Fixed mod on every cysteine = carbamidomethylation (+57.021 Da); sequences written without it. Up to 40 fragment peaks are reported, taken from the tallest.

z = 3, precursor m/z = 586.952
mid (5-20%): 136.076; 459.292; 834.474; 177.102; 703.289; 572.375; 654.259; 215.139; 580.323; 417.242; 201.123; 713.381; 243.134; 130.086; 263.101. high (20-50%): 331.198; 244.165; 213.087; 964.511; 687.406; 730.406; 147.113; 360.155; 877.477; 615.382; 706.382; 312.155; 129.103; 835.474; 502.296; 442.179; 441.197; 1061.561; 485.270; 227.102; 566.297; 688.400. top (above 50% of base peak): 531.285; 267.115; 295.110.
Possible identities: {"MYFPDVEFDIK[+43.0058]SPK": 0.98}
Formula: C82H119N17O24S
Monoisotopic mass: 1757.8335 Da
Backbone bonds with an ion: 10 of 13
Protein match: Neuroblast differentiation-associated protein AHNAK (AHNAK, Q09666)
Position in protein: 5088-5101
Precursor neutral mass: 1757.834 Da
Identified fragments: 129.103 [y1-18] | 130.086 [y1-17] | 136.076 [Imm-Y] | 147.113 [y1] | 213.087 [int PD] | 244.165 [y2] | 263.101 [int FD] | 267.115 [a2] | 295.110 [b2] | 312.155 [int PDV] | 331.198 [y3] | 360.155 [int FPD] | 441.197 [int PDVE] | 442.179 [b3] | 485.270 [y4-17] | 502.296 [y4] | 615.382 [y5] | 654.259 [b5] | 703.289 [int PDVEFD] | 713.381 [y6-17] | 730.406 [y6] | 877.477 [y7]
Looks chimeric with: IPEFELLWK (2+, m/z 587.83): 688.400 [y5] | 835.474 [y6] | 964.511 [y7] | 1061.561 [y8]

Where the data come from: Species sampled: Homo sapiens. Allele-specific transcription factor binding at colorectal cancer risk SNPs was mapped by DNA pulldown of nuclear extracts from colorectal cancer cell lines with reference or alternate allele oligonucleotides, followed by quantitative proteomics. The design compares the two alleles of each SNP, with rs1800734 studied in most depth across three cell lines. Recorded for this sample: strain: LoVo. Digestion enzyme: trypsin. MS2 fragmentation method: HCD.